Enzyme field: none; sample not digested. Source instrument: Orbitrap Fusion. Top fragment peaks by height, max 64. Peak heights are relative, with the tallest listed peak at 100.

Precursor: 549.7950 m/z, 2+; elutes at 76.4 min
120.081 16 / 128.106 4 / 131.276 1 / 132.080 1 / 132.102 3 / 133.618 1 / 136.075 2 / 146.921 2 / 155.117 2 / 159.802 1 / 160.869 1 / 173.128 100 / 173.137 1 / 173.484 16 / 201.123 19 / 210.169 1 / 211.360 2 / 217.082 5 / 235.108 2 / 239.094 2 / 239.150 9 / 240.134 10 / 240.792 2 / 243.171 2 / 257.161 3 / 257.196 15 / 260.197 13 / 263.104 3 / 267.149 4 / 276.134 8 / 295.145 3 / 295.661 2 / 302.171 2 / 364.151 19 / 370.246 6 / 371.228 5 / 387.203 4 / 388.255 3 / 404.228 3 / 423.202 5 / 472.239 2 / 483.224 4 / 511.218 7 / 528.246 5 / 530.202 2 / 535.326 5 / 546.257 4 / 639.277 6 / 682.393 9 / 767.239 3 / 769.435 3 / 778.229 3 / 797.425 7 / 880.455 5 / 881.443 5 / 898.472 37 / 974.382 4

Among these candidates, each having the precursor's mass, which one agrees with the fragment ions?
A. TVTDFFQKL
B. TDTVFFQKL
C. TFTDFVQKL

Choice A, TVTDFFQKL.

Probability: 99%
Peak labels: [(120.081, "immonium F"), (132.102, "y1+"), (173.128, "a2+"), (201.123, "b2+"), (217.082, "internal-TD"), (235.108, "internal-DF-CO"), (243.171, "y2-NH3+"), (257.161, "internal-QK"), (260.197, "y2+"), (263.104, "internal-DF"), (267.149, "internal-FF-CO"), (276.134, "internal-FQ"), (295.145, "internal-FF"), (302.171, "b3+"), (364.151, "internal-TDF"), (370.246, "y3-H2O+"), (371.228, "y3-NH3+"), (388.255, "y3+"), (404.228, "internal-FQK"), (423.202, "internal-FFQ"), (511.218, "internal-TDFF"), (535.326, "y4+"), (546.257, "b5-H2O+"), (682.393, "y5+"), (797.425, "y6+"), (880.455, "y7-H2O+"), (881.443, "y7-NH3+"), (898.472, "y7+")]